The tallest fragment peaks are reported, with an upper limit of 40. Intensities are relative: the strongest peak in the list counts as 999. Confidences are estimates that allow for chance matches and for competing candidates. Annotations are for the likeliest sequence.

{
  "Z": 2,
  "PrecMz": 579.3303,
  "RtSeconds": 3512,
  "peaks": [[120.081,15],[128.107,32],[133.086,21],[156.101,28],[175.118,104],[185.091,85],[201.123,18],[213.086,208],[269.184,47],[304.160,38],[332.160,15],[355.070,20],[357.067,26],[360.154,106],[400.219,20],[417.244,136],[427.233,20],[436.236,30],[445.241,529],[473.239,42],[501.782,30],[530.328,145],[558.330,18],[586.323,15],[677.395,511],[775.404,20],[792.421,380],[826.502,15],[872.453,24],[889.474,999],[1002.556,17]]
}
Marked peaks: 120.08 F immonium | 128.11 a1 | 156.10 b1 | 175.12 y1 | 185.09 int(PD-CO) | 213.09 int(PD) | 269.18 b2 | 304.16 y2 | 360.15 int(PDF) | 400.22 y3-NH3 | 417.24 y3 | 436.24 y7-H2O(2+) | 445.24 y7(2+) | 473.24 int(LPDF) | 501.78 y8(2+) | 530.33 y4 | 586.32 int(PDFLL) | 677.40 y5 | 792.42 y6 | 872.45 y7-NH3 | 889.47 y7 | 1002.56 y8
Assignment: (+42.01)-LLPDFLLER (confident, 99%)
Modified residues: acetylation on the N-terminus | Formula: C55H88N12O15 | Protein match: Interferon-related developmental regulator 2 (IFRD2, Q12894) | Position in protein: 107-115

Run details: Taxonomy: Homo sapiens. The digesting enzyme was trypsin. Fragmented using HCD.